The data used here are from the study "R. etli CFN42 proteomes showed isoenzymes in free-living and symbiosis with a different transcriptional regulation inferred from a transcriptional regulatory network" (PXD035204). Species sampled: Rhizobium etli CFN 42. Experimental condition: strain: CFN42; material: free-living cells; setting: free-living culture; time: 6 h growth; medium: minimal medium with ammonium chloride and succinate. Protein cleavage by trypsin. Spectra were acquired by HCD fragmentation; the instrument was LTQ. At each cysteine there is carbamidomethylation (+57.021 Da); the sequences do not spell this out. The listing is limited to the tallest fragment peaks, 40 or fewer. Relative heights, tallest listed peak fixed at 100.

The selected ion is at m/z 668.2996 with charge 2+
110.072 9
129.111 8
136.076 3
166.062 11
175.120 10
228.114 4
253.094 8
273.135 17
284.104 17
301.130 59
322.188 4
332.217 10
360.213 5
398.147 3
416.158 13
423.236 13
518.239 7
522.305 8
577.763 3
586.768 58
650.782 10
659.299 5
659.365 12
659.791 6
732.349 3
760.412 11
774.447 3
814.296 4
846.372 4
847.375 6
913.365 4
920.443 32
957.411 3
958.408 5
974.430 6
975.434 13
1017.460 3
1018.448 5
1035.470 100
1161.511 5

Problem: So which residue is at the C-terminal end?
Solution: The residue is arginine (R).

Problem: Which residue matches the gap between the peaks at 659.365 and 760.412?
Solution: The match is threonine (T): gap 101.047, residue mass 101.048.

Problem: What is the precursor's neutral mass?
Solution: Take the m/z, subtract 1.00728, multiply what remains by 2, and you get 1334.585 Da.

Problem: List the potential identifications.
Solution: YHDCTHVTFR [firm]

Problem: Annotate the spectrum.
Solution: imm H at 110.072, imm Y at 136.076, y1 at 175.120, int HD at 253.094, a2 at 273.135, b2 at 301.130, y2 at 322.188, b3-H2O at 398.147, b3 at 416.158, y3 at 423.236, y8(2+) at 518.239, y4 at 522.305, y9-H2O(2+) at 577.763, y9(2+) at 586.768, prec-H2O(2+) at 659.299, y5 at 659.365, prec-NH3(2+) at 659.791, y6 at 760.412, b6 at 814.296, b7 at 913.365, y7 at 920.443, y8-H2O at 1017.460, y8-NH3 at 1018.448, y8 at 1035.470

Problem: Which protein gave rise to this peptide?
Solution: Glutamate--cysteine ligase (gsh, Q2KC22), residues 274 to 283.

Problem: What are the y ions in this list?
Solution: y1, y2, y3, y4, y5, y6, y7, y8 and y9.